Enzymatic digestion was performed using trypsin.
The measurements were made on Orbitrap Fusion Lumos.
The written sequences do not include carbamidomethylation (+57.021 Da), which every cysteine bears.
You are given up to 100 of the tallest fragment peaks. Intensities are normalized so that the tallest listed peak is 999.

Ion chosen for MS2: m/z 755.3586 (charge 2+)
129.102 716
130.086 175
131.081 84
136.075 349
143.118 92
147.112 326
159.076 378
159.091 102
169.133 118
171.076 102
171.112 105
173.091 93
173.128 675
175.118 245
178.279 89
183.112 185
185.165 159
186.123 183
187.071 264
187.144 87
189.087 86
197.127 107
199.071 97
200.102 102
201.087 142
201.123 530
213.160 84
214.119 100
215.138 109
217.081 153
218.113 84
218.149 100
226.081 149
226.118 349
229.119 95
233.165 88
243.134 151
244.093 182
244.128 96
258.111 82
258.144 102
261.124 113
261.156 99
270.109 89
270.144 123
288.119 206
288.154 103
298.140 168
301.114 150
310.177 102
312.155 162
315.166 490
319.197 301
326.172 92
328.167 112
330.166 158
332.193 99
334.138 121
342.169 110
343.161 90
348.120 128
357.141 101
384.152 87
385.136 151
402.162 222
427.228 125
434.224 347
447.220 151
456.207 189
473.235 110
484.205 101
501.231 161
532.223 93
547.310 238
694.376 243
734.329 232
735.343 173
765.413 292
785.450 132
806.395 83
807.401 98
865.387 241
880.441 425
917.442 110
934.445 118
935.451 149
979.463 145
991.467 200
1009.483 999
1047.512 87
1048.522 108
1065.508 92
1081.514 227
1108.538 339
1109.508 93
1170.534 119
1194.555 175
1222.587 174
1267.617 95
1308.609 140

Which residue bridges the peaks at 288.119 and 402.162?
Gap 114.043: asparagine (N), residue mass 114.043.

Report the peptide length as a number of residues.
14 residues long.

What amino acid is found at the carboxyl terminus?
K, lysine.

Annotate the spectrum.
y(1) (147.112), y(2) (218.149), y(3) (319.197), y(4) (434.224), y(5) (547.310), y(6) (694.376), y(7) (765.413), y(8) (880.441), y(9) (1009.483), y(11) (1222.587), b(2) (159.076), b(3) (288.119), b(4) (402.162), b(5) (501.231), y(1)-H2O (129.102), y(1)-NH3 (130.086), y(2)-NH3 (201.123), y(9)-H2O (991.467), b(3)-H2O (270.109), b(4)-H2O (384.152), b(4)-NH3 (385.136), b(5)-NH3 (484.205), a(2) (131.081), a(5) (473.235), int(GEN) (301.114), int(LDT-H2O) (312.155), int(LDT) (330.166), int(DAF) (334.138), int(ENV) (343.161), int(DAFL) (447.220)

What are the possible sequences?
TGENVEDAFLDTAK (confident)

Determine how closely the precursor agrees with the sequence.
theoretical_mz=755.3570; error=+2.1 ppm.

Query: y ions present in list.
y1, y2, y3, y4, y5, y6, y7, y8, y9 and y11.